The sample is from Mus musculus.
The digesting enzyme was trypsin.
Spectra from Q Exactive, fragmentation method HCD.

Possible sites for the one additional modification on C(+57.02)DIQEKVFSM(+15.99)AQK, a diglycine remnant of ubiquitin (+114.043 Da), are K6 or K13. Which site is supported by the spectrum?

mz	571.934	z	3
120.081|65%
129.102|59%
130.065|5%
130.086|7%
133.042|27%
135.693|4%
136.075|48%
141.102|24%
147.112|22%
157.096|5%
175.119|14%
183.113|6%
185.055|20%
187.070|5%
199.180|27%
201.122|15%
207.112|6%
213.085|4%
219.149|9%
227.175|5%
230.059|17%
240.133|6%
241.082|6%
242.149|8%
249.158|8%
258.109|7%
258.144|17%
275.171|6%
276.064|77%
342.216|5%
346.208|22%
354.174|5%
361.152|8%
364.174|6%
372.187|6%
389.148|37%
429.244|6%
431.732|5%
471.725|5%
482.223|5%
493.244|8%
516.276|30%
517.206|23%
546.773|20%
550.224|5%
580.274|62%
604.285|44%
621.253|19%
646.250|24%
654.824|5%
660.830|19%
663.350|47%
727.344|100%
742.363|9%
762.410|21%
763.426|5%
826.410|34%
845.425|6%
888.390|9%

K6 bears the modification, and the peptide is C(+57.02)DIQEK(+114.04)VFSM(+15.99)AQK. A fit to y5 at 580.274, y6 at 727.344 and y7 at 826.410 is obtained with K6 and not with K13.

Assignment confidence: 99%
Fragment matches: 147.11 = y1, 275.17 = y2, 346.21 = y3, 493.24 = y4, 580.27 = y5, 727.34 = y6, 364.17 = y6(2+), 826.41 = y7, 276.06 = b2, 389.15 = b3, 517.21 = b4, 646.25 = b5, 888.39 = b6, 129.10 = y1-H2O, 130.09 = y1-NH3, 258.14 = y2-NH3, 429.24 = y4-CH4SO, 516.28 = y5-CH4SO, 762.41 = y7-CH4SO, 133.04 = a1, 361.15 = a3, 242.15 = IQ internal, 258.11 = QE internal, 342.22 = K(+114.04)V internal, 354.17 = EK(+114.04)-H2O internal, 372.19 = EK(+114.04) internal, 120.08 = imm(F)